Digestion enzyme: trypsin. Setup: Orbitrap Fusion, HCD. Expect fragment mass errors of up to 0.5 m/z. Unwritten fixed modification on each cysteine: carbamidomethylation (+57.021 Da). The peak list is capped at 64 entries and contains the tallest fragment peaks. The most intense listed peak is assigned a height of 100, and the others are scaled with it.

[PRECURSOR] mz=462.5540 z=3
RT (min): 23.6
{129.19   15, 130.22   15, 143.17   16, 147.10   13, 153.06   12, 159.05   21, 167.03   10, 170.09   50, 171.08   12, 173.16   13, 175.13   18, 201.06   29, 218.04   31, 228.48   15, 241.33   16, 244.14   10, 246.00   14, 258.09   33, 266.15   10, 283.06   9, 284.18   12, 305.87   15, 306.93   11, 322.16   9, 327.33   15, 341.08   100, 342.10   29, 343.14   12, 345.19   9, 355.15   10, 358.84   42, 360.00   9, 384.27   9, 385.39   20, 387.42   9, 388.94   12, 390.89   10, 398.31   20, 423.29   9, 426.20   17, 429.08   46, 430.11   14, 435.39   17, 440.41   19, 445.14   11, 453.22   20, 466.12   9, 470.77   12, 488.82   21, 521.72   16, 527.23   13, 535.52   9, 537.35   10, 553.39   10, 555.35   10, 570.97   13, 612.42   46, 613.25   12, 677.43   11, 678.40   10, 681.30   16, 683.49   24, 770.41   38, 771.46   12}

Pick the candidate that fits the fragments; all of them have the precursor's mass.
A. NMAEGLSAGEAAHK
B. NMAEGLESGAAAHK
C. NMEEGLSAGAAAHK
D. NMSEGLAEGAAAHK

The answer is NMAEGLSAGEAAHK, option A. b and y ions matched in the spectrum: 15 for A, 10 for B, 6 for C and 9 for D.

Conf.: 0.99
Labelled peaks: 129.19 is y1-H2O, 147.10 is y1, 218.04 is a2, 284.18 is y2, 355.15 is y3, 426.20 is y4, 470.77 is y10(2+), 535.52 is y11(2+), 537.35 is y5-H2O, 555.35 is y5, 570.97 is y12(2+), 612.42 is y6, 613.25 is y6+i, 683.49 is y7, 770.41 is y8, 771.46 is y8+i